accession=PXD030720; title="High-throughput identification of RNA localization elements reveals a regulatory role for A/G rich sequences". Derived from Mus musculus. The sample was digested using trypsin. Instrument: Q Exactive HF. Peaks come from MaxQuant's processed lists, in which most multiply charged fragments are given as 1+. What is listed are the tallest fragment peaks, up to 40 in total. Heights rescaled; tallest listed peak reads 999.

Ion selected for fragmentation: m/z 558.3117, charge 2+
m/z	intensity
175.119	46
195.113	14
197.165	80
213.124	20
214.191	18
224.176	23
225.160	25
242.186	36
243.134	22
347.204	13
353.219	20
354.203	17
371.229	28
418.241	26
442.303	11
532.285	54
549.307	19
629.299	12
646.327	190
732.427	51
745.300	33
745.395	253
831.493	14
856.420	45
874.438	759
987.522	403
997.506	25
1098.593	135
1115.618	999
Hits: {"KIEVNNATAR": "99%"}
Modified residues: none; Calculated mass: 1114.6095 Da; Intensity explained: 89%; Bonds covered: 8 of 9; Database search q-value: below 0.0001; Measured neutral mass: 1114.609 Da
Fragment matches:
y1: 175.119
y3: 347.204
y4: 418.241
y5: 532.285
y6: 646.327
y7: 745.395
y8: 874.438
y9: 987.522
b2: 242.186
b3: 371.229
y6-NH3: 629.299
y8-H2O: 856.420
b2-H2O: 224.176
b2-NH3: 225.160
b3-H2O: 353.219
b3-NH3: 354.203
a2: 214.191
parent-H2O²⁺: 549.307
parent: 1115.618
int IE: 243.134